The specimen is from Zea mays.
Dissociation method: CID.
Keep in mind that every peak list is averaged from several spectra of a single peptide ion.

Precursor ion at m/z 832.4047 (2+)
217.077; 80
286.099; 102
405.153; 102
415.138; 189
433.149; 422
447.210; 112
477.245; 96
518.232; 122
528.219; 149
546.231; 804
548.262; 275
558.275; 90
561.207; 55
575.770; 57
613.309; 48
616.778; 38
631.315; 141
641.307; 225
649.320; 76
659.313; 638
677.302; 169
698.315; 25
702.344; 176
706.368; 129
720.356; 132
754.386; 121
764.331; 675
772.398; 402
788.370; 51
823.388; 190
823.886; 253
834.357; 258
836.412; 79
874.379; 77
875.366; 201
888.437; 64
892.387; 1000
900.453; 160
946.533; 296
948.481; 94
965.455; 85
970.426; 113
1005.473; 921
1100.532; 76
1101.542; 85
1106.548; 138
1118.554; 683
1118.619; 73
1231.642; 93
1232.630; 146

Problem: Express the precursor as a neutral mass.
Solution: By the relation M = (m/z − 1.00728) × 2, M is 1662.795 Da.

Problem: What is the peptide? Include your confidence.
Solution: TDSEILLQSETNEGK [0.99]

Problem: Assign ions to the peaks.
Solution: y8 = 892.387, y9 = 1005.473, b5 = 546.231, y10 = 1118.554, y7 = 764.331, b6 = 659.313, b4 = 433.149, b7 = 772.398, y5 = 548.262, precursor-NH3++ = 823.886, b6-H2O = 641.307, y8-NH3 = 875.366, precursor-H2O++ = 823.388, b4-H2O = 415.138, y6 = 677.302, b8 = 900.453, b5-H2O = 528.219, a6 = 631.315, a5 = 518.232, b7-H2O = 754.386, y4 = 447.210, b3-H2O = 286.099, a4 = 405.153, y11 = 1231.642, y10-NH3 = 1101.542, b2 = 217.077, y8-H2O = 874.379, y10-H2O = 1100.532

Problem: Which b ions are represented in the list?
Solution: b2, b4, b5, b6, b7 and b8.